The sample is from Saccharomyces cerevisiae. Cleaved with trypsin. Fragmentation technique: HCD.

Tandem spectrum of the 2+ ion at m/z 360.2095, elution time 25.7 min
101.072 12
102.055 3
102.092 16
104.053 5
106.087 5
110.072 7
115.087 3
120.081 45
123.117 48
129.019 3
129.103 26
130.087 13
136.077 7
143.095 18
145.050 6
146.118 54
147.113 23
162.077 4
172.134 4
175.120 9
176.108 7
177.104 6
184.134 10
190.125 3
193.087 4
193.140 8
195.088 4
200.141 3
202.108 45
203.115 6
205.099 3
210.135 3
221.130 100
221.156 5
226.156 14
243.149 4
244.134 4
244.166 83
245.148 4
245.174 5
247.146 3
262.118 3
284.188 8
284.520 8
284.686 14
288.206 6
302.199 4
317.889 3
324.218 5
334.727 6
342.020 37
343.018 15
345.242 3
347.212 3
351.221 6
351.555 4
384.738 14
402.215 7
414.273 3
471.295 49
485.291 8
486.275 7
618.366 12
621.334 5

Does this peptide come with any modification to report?
None to report.

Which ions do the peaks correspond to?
{"120.081": "immonium F", "129.103": "y1-H2O", "130.087": "y1-NH3", "147.113": "y1", "221.130": "a2", "226.156": "y2-H2O", "244.166": "y2", "262.118": "internal-FGG", "414.273": "y4", "471.295": "y5", "618.366": "y6"}

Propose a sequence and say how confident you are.
  TFGGLPK: 98%

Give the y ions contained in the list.
y1, y2, y4, y5 and y6.

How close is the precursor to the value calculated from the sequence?
With a calculated m/z of 360.2080, the error comes to +4.3 ppm.

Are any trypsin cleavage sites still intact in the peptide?
The peptide contains none.

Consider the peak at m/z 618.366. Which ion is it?
The ion y6 accounts for m/z 618.366: the last 6 residues (FGGLPK), charge 1+.